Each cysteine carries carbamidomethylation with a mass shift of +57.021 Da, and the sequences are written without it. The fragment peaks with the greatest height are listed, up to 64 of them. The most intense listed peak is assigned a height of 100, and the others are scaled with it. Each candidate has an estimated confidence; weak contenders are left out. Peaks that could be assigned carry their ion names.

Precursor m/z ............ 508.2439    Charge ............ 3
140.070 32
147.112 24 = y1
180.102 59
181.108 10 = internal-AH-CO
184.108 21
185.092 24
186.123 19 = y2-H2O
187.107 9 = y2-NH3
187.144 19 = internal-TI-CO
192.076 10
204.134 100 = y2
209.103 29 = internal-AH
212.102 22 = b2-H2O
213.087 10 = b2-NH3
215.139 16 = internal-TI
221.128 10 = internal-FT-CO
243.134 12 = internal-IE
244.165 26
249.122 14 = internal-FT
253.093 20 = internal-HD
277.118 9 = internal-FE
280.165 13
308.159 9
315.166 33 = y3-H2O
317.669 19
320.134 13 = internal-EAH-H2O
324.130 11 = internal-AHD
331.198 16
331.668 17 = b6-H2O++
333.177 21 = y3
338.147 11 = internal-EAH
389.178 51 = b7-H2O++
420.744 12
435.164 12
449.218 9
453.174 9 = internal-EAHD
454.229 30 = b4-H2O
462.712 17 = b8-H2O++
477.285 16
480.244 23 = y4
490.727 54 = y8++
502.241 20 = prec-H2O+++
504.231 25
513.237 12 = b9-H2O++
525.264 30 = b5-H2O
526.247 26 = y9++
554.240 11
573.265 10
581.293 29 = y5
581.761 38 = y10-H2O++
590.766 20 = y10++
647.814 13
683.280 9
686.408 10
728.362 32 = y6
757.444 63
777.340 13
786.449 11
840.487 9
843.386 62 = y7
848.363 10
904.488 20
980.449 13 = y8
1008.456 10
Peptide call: QTIEAHDFTFEGK
P(correct): 99%
Molecular formula: C68H99N17O23 | Calculated monoisotopic mass: 1521.7100 Da | Explained intensity: 65% | Backbone bonds with an ion: 10 of 12 | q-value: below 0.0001 | Protein's organism: Bdellovibrio bacteriovorus | Neutral mass: 1521.710 Da | Order not fixed by the main ion series: Q1-I3

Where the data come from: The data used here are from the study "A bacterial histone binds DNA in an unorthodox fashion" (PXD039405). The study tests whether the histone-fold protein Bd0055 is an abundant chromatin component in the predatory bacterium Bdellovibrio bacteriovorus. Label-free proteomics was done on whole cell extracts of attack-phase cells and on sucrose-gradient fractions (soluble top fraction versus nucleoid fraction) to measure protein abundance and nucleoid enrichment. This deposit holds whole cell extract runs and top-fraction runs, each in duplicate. Sample details: organism: Bdellovibrio bacteriovorus; material: cells; extract: whole cell extract; method: Q Exactive, HCD, 120 min gradient. Protease for the digest: trypsin. Fragment ions were generated by HCD.